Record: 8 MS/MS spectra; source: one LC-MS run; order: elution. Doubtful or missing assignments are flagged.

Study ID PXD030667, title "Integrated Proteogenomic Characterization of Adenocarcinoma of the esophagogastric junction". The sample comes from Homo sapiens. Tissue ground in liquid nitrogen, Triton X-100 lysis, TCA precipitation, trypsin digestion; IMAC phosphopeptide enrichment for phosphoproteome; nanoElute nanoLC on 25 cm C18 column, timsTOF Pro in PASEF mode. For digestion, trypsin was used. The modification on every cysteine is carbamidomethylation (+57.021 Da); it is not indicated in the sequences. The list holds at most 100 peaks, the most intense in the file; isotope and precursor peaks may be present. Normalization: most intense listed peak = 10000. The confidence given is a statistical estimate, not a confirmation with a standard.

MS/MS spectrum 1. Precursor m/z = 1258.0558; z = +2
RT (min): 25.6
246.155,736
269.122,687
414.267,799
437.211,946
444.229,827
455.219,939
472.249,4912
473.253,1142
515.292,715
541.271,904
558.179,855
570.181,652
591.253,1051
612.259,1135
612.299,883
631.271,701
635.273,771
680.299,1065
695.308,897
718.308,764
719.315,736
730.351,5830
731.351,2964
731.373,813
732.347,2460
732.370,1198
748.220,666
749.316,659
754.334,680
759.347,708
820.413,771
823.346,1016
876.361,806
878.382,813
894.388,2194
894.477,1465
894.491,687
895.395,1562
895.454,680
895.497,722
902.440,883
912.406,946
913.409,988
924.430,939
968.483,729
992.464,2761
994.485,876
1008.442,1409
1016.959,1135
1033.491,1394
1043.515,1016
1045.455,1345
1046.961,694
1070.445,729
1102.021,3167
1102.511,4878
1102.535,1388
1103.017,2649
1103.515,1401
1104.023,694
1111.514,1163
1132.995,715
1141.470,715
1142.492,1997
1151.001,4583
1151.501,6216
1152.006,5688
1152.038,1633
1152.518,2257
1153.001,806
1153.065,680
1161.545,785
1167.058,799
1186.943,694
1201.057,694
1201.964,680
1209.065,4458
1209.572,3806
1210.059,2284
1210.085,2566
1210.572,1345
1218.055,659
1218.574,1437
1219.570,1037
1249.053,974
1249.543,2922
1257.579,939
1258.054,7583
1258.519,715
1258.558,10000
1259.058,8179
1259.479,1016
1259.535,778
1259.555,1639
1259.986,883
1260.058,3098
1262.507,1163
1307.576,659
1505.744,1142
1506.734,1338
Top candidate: DVPGGGPSSSAPAGAEADGPKAS(ph)PEAR (confidence 0.99)
Peak annotations: 246.155 is y2+, 269.122 is internal PGGG, 455.219 is y4-NH3+, 472.249 is y4+, 473.253 is y4+ 13C, 541.271 is y5-H3PO4+, 612.299 is y6-H3PO4+, 718.308 is y14++, 754.334 is b9+, 823.346 is b10-H2O+, 894.388 is b11-H2O+, 894.477 is y9-H3PO4+, 895.395 is b11-H2O+ 13C, 912.406 is b11+, 913.409 is b11+ 13C, 992.464 is y9+, 1008.442 is y21-NH3++, 1016.959 is y21++, 1045.455 is y22++, 1102.021 is y25-H3PO4++, 1142.492 is y25-NH3++, 1151.001 is y25++, 1151.501 is y25++ 13C, 1152.006 is y25++ 13C2, 1209.065 is precursor-H3PO4++, 1209.572 is precursor-H3PO4++ 13C, 1249.053 is precursor-H2O++, 1249.543 is precursor-NH3++, 1258.054 is precursor++, 1258.558 is precursor++ 13C, 1259.058 is precursor++ 13C2, 1259.555 is precursor++ 13C3, 1307.576 is y12+, 1505.744 is y16-H3PO4+

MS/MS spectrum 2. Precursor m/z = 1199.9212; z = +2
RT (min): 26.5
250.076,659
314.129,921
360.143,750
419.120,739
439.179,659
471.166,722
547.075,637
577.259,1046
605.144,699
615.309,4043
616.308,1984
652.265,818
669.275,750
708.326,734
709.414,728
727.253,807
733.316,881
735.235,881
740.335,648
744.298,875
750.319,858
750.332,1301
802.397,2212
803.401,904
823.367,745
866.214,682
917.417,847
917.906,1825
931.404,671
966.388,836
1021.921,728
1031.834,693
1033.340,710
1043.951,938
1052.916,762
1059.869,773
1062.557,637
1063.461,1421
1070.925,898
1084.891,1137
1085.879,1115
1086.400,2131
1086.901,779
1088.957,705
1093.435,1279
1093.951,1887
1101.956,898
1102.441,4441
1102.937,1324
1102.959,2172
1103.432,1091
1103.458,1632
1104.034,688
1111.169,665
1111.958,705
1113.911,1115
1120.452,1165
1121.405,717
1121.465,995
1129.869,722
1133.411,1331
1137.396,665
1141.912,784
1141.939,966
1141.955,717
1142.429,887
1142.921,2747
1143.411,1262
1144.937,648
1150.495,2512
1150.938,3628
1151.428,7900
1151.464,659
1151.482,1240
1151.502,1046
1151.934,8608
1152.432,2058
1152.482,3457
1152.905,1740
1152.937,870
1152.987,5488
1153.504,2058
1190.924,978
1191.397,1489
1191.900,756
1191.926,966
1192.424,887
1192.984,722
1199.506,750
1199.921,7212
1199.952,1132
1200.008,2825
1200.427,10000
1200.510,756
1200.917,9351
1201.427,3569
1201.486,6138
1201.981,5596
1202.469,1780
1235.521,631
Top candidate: TEARS(ph)S(ph)DEENGPPSS(ph)PDLDR (confidence 0.35); alternatively T(ph)EARSS(ph)DEENGPPSS(ph)PDLDR (confidence 0.15); alternatively T(ph)EARS(ph)SDEENGPPSS(ph)PDLDR (confidence 0.05)
The fragments leave the site open.
Peak annotations (best match): 615.309 is y5+, 616.308 is y5+ 13C, 966.388 is y8+, 1063.461 is y9+, 1084.891 is y18++, 1102.441 is y10-H2O+, 1120.452 is y10+, 1150.938 is precursor-H3PO4++, 1190.924 is precursor-H2O++, 1191.397 is precursor-NH3++, 1191.900 is precursor-NH3++ 13C, 1199.921 is precursor++, 1200.427 is precursor++ 13C

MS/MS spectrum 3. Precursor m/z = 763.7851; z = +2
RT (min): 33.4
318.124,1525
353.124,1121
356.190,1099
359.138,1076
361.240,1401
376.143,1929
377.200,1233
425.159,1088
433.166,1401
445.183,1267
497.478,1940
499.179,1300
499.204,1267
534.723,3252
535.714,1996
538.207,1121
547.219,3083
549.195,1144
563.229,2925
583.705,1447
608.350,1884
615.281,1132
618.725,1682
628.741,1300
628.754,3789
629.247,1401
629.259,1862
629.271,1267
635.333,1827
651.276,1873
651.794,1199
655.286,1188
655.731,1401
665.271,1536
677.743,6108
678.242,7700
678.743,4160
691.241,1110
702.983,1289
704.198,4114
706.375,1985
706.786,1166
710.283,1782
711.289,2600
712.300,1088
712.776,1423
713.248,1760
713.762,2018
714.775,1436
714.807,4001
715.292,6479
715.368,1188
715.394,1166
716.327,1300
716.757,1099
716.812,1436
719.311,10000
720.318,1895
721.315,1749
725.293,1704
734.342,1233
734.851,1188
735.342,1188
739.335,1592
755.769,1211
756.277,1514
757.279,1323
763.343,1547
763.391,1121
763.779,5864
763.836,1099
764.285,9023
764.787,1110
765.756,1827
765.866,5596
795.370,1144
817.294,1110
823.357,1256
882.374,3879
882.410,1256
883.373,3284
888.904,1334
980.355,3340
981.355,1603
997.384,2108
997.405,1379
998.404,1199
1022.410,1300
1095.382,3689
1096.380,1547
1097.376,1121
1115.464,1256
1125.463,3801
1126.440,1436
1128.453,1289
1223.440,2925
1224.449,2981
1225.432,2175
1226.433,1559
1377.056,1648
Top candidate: TAMGADYLSCDS(ph)R (confidence 0.65); alternatively TAMGADYLS(ph)CDSR (confidence 0.35)
The fragments leave the site open.
Peak annotations (best match): 499.204 is y8-H3PO4++, 534.723 is y9-H3PO4++, 547.219 is b6+, 563.229 is y10-H3PO4++, 628.754 is y11-H3PO4++, 629.259 is y11-H3PO4++ 13C, 677.743 is y11++, 678.242 is y11++ 13C, 678.743 is y11++ 13C2, 710.283 is b7+, 719.311 is y6-H3PO4+, 720.318 is y6-H3PO4+ 13C, 795.370 is a8+, 817.294 is y6+, 823.357 is b8+, 882.374 is y7-H3PO4+, 883.373 is y7-H3PO4+ 13C, 980.355 is y7+, 981.355 is y7+ 13C, 997.405 is y8-H3PO4+, 998.404 is y8-H3PO4+ 13C, 1095.382 is y8+, 1096.380 is y8+ 13C, 1097.376 is y8+ 13C2, 1125.463 is y10-H3PO4+, 1223.440 is y10+, 1224.449 is y10+ 13C

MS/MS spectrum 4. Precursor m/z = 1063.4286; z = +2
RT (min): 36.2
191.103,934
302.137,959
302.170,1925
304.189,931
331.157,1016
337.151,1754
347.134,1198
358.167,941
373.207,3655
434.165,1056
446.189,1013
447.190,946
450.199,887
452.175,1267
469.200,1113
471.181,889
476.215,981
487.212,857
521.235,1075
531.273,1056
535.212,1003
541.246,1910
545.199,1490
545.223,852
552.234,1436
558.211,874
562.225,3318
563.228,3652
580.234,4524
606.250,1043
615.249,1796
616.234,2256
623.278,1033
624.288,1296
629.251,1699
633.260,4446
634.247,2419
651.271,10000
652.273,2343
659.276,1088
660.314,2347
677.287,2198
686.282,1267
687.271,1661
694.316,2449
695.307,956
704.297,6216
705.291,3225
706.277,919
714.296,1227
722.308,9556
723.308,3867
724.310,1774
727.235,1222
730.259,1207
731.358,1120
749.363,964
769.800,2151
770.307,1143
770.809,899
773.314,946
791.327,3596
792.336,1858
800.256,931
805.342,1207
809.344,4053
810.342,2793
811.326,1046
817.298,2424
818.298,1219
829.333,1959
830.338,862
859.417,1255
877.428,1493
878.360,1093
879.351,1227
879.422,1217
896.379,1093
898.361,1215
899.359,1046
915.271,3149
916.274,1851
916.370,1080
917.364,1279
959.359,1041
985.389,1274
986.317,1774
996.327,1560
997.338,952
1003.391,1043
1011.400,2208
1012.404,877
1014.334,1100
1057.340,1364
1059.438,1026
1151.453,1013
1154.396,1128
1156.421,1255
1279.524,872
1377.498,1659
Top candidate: GGSYSQAASSNSAQGSDVS(ph)LTA at M+1 (confidence 0.60); alternatively GGSYSQAASSN(deam)S(ph)AQGSDVSLTA (confidence 0.40)
Peak annotations (best match): 191.103 is y2+, 304.189 is y3+, 347.134 is b4-H2O+, 373.207 is y4-H3PO4+, 434.165 is b5-H2O+, 450.199 is internal YSQA, 452.175 is b5+, 471.181 is y4+, 552.234 is y5-H2O+, 562.225 is b6-H2O+, 563.228 is b6-H2O+ 13C, 580.234 is b6+, 623.278 is a7+, 633.260 is b7-H2O+, 634.247 is b7-NH3+, 651.271 is b7+, 652.273 is b7+ 13C, 694.316 is a8+, 704.297 is b8-H2O+, 705.291 is b8-NH3+, 722.308 is b8+, 723.308 is b8+ 13C, 724.310 is b8+ 13C2, 731.358 is y8-H3PO4+, 791.327 is b9-H2O+, 792.336 is b9-H2O+ 13C, 809.344 is b9+, 810.342 is b9+ 13C, 811.326 is y8-H2O+, 829.333 is y8+, 830.338 is y8+ 13C, 859.417 is y9-H3PO4+, 878.360 is b10-H2O+, 879.351 is b10-NH3+, 896.379 is b10+, 1011.400 is y10-NH3+, 1012.404 is y10-NH3+ 13C, 1151.453 is b13-NH3+, 1279.524 is b14-NH3+

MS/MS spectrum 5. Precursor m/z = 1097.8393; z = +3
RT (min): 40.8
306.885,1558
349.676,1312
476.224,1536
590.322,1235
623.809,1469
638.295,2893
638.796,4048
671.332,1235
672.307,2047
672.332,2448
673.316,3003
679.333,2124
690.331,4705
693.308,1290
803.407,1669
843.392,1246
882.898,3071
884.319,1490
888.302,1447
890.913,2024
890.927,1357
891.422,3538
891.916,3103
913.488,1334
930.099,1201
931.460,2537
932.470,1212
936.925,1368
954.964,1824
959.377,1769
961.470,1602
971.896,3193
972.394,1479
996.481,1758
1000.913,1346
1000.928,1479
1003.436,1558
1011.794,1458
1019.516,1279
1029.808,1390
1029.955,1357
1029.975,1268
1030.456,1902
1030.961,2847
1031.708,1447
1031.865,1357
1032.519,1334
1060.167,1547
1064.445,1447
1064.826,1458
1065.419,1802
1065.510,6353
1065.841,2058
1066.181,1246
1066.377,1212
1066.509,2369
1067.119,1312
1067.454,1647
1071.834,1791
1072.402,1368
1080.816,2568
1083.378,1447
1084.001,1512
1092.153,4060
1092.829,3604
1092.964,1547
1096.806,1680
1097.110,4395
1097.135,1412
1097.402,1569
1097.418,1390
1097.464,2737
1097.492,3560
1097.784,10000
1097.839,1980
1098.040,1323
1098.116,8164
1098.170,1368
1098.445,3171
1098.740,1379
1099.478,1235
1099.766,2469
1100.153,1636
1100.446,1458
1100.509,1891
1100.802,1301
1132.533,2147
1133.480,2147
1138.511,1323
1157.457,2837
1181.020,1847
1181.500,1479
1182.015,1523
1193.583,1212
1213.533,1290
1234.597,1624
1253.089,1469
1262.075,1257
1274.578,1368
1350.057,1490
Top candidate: VSSTESVIQSNTPT(ph)PPPSQPLNETAEEESR (confidence 0.40); alternatively VSSTESVIQSNT(ph)PTPPPSQPLNETAEEESR (confidence 0.15); alternatively VSSTESVIQSNTPTPPPS(ph)QPLNETAEEESR (confidence 0.05)
The fragments leave the site open.
Peak annotations (best match): 672.332 is b7-H2O+, 690.331 is b7+, 693.308 is y12-NH3++, 803.407 is b8+, 890.927 is y16++, 931.460 is b9+, 932.470 is b9+ 13C, 1029.955 is y18++, 1030.456 is y18++ 13C, 1030.961 is y18++ 13C2, 1064.445 is y9+, 1092.153 is precursor-NH3+++, 1132.533 is b11+, 1181.020 is y21++, 1274.578 is y11+

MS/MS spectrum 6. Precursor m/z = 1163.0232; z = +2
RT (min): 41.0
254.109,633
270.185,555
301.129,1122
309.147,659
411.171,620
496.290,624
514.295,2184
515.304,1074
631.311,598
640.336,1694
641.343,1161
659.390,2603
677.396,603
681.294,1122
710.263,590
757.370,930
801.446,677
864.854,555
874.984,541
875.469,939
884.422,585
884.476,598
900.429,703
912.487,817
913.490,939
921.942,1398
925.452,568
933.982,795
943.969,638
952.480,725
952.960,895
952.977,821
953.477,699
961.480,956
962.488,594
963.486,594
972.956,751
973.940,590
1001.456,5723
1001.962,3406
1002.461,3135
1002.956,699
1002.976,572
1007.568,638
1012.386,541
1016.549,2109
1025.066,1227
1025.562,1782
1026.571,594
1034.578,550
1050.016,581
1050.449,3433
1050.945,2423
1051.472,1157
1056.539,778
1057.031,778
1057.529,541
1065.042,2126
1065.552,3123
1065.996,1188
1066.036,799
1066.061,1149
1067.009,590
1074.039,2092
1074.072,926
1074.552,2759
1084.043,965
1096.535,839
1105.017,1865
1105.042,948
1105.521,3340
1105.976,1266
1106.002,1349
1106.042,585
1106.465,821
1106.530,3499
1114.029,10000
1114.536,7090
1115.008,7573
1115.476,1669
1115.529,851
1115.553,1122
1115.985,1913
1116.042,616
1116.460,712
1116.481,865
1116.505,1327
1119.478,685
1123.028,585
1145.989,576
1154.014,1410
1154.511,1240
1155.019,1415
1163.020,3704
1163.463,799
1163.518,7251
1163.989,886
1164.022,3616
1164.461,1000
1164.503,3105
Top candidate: KPGPPLS(ph)PEIRS(ph)PAGS(ph)PELR (confidence 0.65)
Peak annotations: 496.290 is y4-H2O+, 514.295 is y4+, 515.304 is y4+ 13C, 640.336 is y6-H3PO4+, 641.343 is y6-H3PO4+ 13C, 659.390 is b7-H3PO4+, 681.294 is y5+, 757.370 is b7+, 972.956 is y17-H3PO4++, 1001.456 is y18-H3PO4++, 1001.962 is y18-H3PO4++ 13C, 1002.461 is y18-H3PO4++ 13C2, 1002.956 is y18-H3PO4++ 13C3, 1050.449 is y18++, 1050.945 is y18++ 13C, 1096.535 is b10+, 1114.029 is precursor-H3PO4++, 1114.536 is precursor-H3PO4++ 13C, 1154.014 is precursor-H2O++, 1154.511 is precursor-H2O++ 13C, 1155.019 is precursor-H2O++ 13C2, 1163.020 is precursor++, 1163.518 is precursor++ 13C, 1164.022 is precursor++ 13C2

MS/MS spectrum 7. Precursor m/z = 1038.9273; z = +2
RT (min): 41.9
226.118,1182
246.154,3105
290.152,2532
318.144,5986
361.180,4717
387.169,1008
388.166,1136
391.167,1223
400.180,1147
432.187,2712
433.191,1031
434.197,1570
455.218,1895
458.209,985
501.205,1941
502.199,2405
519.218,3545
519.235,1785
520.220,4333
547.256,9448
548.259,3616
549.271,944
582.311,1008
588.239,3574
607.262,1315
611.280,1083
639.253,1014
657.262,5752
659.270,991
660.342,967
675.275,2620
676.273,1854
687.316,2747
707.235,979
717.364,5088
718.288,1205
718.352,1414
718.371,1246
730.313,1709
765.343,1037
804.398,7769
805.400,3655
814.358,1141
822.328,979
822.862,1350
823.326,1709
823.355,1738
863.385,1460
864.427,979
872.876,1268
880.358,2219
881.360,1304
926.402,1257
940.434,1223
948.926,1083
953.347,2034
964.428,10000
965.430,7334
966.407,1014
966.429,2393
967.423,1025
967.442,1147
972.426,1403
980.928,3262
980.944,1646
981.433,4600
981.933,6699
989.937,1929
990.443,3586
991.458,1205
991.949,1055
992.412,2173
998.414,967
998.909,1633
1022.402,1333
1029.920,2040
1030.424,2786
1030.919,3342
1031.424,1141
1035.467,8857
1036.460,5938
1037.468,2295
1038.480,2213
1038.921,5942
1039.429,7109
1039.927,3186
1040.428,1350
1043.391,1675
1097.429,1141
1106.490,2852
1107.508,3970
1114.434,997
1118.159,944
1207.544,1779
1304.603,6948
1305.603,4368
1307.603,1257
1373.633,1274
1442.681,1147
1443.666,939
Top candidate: M(ox)AVNSSS(ph)PTAACSGLWDAR (confidence 0.85); alternatively M(ox)AVNSS(ph)SPTAACSGLWDAR (confidence 0.15)
The fragments leave the site open.
Peak annotations (best match): 246.154 is y2+, 290.152 is a3+, 318.144 is b3+, 361.180 is y3+, 432.187 is b4+, 433.191 is b4+ 13C, 455.218 is b5-CH4SO+, 501.205 is b5-H2O+, 502.199 is b5-NH3+, 519.218 is b5+, 547.256 is y4+, 548.259 is y4+ 13C, 588.239 is b6-H2O+, 660.342 is y5+, 675.275 is b7-H3PO4+, 676.273 is b7-H3PO4+ 13C, 687.316 is y13-H3PO4++, 717.364 is y6+, 718.371 is y6+ 13C, 804.398 is y7+, 805.400 is y7+ 13C, 823.326 is y15++, 880.358 is y16++, 953.347 is b9-H2O+, 964.428 is y8+, 965.430 is y8+ 13C, 966.429 is y8+ 13C2, 989.937 is precursor-H3PO4++, 990.443 is precursor-H3PO4++ 13C, 1029.920 is precursor-H2O++, 1030.424 is precursor-H2O++ 13C, 1030.919 is precursor-H2O++ 13C2, 1031.424 is precursor-H2O++ 13C3, 1035.467 is y9+, 1038.921 is precursor++, 1039.429 is precursor++ 13C, 1039.927 is precursor++ 13C2, 1040.428 is precursor++ 13C3, 1106.490 is y10+, 1207.544 is y11+, 1304.603 is y12+, 1305.603 is y12+ 13C, 1373.633 is y13-H3PO4+

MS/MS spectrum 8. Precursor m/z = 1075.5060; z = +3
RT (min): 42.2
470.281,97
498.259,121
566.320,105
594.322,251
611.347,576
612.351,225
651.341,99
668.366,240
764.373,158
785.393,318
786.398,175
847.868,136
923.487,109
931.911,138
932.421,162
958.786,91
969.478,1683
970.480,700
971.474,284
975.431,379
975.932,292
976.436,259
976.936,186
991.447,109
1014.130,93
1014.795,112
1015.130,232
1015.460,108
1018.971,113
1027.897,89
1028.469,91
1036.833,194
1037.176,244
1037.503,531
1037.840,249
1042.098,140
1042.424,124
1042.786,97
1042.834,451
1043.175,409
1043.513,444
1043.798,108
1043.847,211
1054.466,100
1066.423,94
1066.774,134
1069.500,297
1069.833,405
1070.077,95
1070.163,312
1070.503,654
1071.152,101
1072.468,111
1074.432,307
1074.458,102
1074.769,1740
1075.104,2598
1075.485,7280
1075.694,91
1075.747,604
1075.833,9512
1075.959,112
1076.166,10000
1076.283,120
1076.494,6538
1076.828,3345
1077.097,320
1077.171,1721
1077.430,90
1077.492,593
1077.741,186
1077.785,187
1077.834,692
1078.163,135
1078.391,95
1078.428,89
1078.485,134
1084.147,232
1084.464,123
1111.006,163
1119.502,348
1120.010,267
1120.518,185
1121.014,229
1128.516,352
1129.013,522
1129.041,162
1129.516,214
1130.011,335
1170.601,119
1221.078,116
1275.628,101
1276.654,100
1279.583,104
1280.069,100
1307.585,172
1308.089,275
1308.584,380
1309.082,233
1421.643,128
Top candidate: IAAQNLGPASGHGTPASS(ph)PSSSSLPSPMSPTPR (confidence 0.80); alternatively IAAQNLGPASGHGTPAS(ph)SPSSSSLPSPMSPTPR (confidence 0.05)
The fragments leave the site open.
Peak annotations (best match): 470.281 is y4+, 498.259 is b5+, 594.322 is b6-NH3+, 611.347 is b6+, 612.351 is b6+ 13C, 651.341 is b7-NH3+, 668.366 is b7+, 764.373 is y15++, 785.393 is y7+, 786.398 is y7+ 13C, 847.868 is y16++, 923.487 is b10+, 969.478 is y9+, 970.480 is y9+ 13C, 975.431 is y19++, 975.932 is y19++ 13C, 976.436 is y19++ 13C2, 976.936 is y19++ 13C3, 1014.130 is y31+++, 1028.469 is b22++, 1042.834 is precursor-H3PO4+++, 1043.175 is precursor-H3PO4+++ 13C, 1043.513 is precursor-H3PO4+++ 13C2, 1043.847 is precursor-H3PO4+++ 13C3, 1054.466 is y21++, 1069.500 is precursor-H2O+++, 1069.833 is precursor-H2O+++ 13C, 1070.163 is precursor-H2O+++ 13C2, 1070.503 is precursor-H2O+++ 13C3, 1119.502 is b24-H2O++, 1120.010 is b24-H2O++ 13C, 1120.518 is b24-H2O++ 13C2, 1121.014 is b24-H2O++ 13C3, 1128.516 is b24++, 1129.013 is b24++ 13C, 1129.516 is b24++ 13C2, 1130.011 is b24++ 13C3, 1275.628 is b14+, 1307.585 is y27++, 1308.089 is y27++ 13C, 1308.584 is y27++ 13C2, 1309.082 is y27++ 13C3